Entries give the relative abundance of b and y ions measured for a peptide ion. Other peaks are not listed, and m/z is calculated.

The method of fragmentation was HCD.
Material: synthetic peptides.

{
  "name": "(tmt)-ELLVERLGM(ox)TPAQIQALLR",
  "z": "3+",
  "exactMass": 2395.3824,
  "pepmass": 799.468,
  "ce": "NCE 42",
  "Mz": [175.119,288.203,359.213,401.287,472.297,485.300,505.311,570.353,585.381,600.383,643.871,684.449,694.394,713.467,813.492,841.525,842.469,899.011,912.562,1009.615,1110.663,1111.643],
  "abundance": [879,90,519,60,519,260,60,60,689,150,50,490,100,150,260,140,170,30,140,999,130,90],
  "assignment": ["y1","y2","b1","y3","b2","b6^2+","y9^2+","b8^2+","b3","y5","b9^2+","b4","b10^2+","y6","b5","y7","b13^2+","b14^2+","y8","y9","y10","b18^2+"]
}

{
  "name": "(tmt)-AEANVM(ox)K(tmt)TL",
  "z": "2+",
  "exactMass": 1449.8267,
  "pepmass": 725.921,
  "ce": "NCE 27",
  "Mz": [301.207,430.250,501.287,590.407,609.849,615.330,660.373,714.398,737.443,836.511,861.434,950.554],
  "abundance": [659,879,370,250,759,310,999,430,250,120,100,110],
  "assignment": ["b1","b2","b3","y3","b7^2+","b4","b8^2+","b5","y4","y5","b6","y6"]
}

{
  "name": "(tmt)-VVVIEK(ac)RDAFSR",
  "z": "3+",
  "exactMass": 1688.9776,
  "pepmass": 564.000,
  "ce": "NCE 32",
  "Mz": [175.119,329.239,409.219,428.307,461.249,480.257,527.375,548.358,595.283,605.871,631.846,640.460,641.390,681.380,714.924,758.440,769.502],
  "abundance": [160,110,40,150,999,230,300,30,110,300,20,160,60,110,120,130,310],
  "assignment": ["y1","b1","y3","b2","y7^2+","y4","b3","b7^2+","y5","b8^2+","y10^2+","b4","b9^2+","y11^2+","b10^2+","b11^2+","b5"]
}

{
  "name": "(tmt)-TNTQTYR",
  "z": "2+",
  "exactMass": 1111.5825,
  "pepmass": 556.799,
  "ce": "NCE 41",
  "Mz": [175.119,331.218,338.182,439.230,445.261,546.308,567.289,674.367,775.415,782.379],
  "abundance": [999,300,90,70,370,400,100,549,240,300],
  "assignment": ["y1","b1","y2","y3","b2","b3","y4","b4","b5","y6"]
}

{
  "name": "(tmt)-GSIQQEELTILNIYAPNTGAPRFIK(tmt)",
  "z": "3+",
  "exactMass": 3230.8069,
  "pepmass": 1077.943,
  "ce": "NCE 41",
  "Mz": [287.192,374.224,376.276,445.295,487.308,489.360,509.324,559.848,615.366,636.428,665.396,700.914,743.425,782.446,872.468,889.582,1001.510,1017.641,1114.594,1118.688,1215.642,1232.731,1328.726,1329.784,1400.821,1563.885,1676.969],
  "abundance": [150,569,579,60,659,190,60,30,999,150,320,170,589,90,470,100,789,110,230,40,280,60,70,490,180,150,40],
  "assignment": ["b1","b2","y1","y5^2+","b3","y2","y7^2+","y8^2+","b4","y3","y10^2+","y11^2+","b5","y12^2+","b6","y5","b7","y7","b8","y8","b9","y9","b10","y10","y11","y12","y13"]
}

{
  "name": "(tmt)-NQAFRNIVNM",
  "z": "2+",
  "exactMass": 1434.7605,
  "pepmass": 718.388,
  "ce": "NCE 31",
  "Mz": [150.058,264.101,344.213,363.170,423.743,480.764,537.306,543.309,586.841,643.862,690.377,746.398,846.478,893.466,960.521,964.503,1073.605,1092.562,1172.674],
  "abundance": [61,338,230,61,184,215,507,200,784,999,907,77,31,61,31,123,46,92,92],
  "assignment": ["y1","y2","b1","y3","b5^2+","b6^2+","b7^2+","b3","b8^2+","b9^2+","b4","y6","b5","y7","b6","y8","b7","y9","b8"]
}

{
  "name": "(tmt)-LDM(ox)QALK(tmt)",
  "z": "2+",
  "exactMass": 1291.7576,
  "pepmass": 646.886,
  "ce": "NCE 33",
  "Mz": [343.254,376.276,458.281,489.360,560.397,605.317,688.456,733.375,804.412,835.491,917.496,950.518],
  "abundance": [330,440,999,210,220,100,150,60,100,280,110,150],
  "assignment": ["b1","y1","b2","y2","y3","b3","y4","b4","b5","y5","b6","y6"]
}

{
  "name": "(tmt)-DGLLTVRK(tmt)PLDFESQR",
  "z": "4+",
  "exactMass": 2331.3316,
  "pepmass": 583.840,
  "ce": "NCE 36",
  "Mz": [175.119,303.178,345.197,390.210,402.219,447.959,492.806,496.246,515.303,518.004,519.252,535.309,556.347,568.991,605.370,606.686,628.387,644.381,648.384,663.388,666.321,674.875,677.394,719.961,720.081,729.434,781.348,828.503,852.983,909.525,991.484],
  "abundance": [250,10,60,160,40,100,70,40,180,20,30,20,999,30,80,20,130,20,250,210,509,130,140,10,220,80,90,20,20,20,200],
  "assignment": ["y1","y2","b1","y3","b2","b8^3+","b7^2+","y8^2+","b3","b10^3+","y4","y11^3+","b11^3+","y12^3+","b12^3+","y13^3+","b4","y14^3+","b13^3+","y15^3+","y5","y9^2+","b14^3+","b9^2+","b15^3+","b5","y6","b6","y12^2+","y13^2+","y8"]
}

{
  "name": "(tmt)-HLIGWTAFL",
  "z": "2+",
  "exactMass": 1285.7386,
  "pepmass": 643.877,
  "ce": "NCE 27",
  "Mz": [132.102,279.170,325.713,350.207,367.229,418.753,451.255,469.276,480.313,504.795,578.329,593.397,650.419,836.498,937.546,1008.583,1155.651],
  "abundance": [28,583,28,42,42,222,55,638,83,999,236,194,125,180,139,361,28],
  "assignment": ["y1","y2","b4^2+","y3","b1","b5^2+","y4","b6^2+","b2","b7^2+","b8^2+","b3","b4","b5","b6","b7","b8"]
}

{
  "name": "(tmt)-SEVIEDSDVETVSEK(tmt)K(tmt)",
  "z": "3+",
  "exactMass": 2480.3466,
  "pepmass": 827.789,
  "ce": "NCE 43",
  "Mz": [317.202,367.270,376.276,446.245,475.308,524.842,545.313,639.887,658.397,689.421,733.534,787.440,790.451,862.576,902.467,949.608,989.499,1048.677,1104.526,1149.724,1203.594,1278.767],
  "abundance": [280,80,529,999,100,40,909,50,519,90,110,190,40,70,310,220,40,50,330,50,40,30],
  "assignment": ["b1","y2^2+","y1","b2","y4^2+","y5^2+","b3","y7^2+","b4","y8^2+","y2","b5","y10^2+","y3","b6","y4","b7","y5","b8","y6","b9","y7"]
}